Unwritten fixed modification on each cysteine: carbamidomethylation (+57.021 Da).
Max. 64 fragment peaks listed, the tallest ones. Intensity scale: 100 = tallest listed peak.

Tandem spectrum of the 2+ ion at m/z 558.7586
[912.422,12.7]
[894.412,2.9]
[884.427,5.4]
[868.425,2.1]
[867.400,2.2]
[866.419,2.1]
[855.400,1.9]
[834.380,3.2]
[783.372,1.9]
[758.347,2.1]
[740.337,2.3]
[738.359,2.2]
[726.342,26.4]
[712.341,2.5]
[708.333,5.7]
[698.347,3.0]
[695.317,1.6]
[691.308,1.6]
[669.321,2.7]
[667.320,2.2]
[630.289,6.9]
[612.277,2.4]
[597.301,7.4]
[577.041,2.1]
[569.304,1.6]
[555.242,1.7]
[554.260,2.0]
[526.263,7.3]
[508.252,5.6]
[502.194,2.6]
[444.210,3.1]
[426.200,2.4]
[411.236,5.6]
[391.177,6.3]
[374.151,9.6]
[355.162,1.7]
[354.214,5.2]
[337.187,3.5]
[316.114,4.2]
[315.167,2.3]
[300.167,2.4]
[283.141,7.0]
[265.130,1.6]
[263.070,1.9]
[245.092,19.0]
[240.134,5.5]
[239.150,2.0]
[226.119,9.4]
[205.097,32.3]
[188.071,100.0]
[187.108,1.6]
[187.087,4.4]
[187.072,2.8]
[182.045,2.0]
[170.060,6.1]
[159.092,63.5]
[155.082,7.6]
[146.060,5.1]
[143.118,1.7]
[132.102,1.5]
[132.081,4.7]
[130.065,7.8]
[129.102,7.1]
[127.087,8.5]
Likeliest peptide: GPQKDAEWW
Match confidence: 99%
PTMs: none
Molecular formula: C52H69N13O15
Calculated mass: 1115.5036 Da
Mass error: -0.9 ppm
Cleavages seen: 7 of 8
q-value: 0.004
Protein match: KRR1 small subunit processome component (krr-1, O16311)
Protein's organism: Caenorhabditis elegans
Measured neutral mass: 1115.503 Da
Marked peaks: a2 = 127.087 | b2 = 155.082 | imm W = 159.092 | DA internal = 187.072 | y1-H2O = 187.087 | y1 = 205.097 | PQ internal = 226.119 | b3-H2O = 265.130 | b3 = 283.141 | KDA internal = 315.167 | DAE internal = 316.114 | PQK internal = 354.214 | b7-NH3²⁺ = 355.162 | y2 = 391.177 | b4 = 411.236 | KDAE internal = 444.210 | DAEW internal = 502.194 | b5-H2O = 508.252 | b5 = 526.263 | a6 = 569.304 | b6 = 597.301 | PQKDAE internal = 669.321 | a7 = 698.347 | b7-H2O = 708.333 | b7 = 726.342 | y6 = 834.380 | a8 = 884.427 | b8-H2O = 894.412 | b8 = 912.422

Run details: In terms of species, the sample is from Caenorhabditis elegans. Sample details: strain: syp-4::ha(ie29); gfp::cosa-1(meIs8); genotype: HA-tagged SYP-4, GFP-tagged COSA-1; material: meiotic nuclei from germline; time: young adult (48 hours after L1); medium: peptone-enriched nematode growth medium with E. coli OP50; treatment: bait: anti-HA antibody (SYP-4::HA); extract: anti-HA immunoprecipitation, in-gel digestion. The peptides come from proteins digested with chymotrypsin.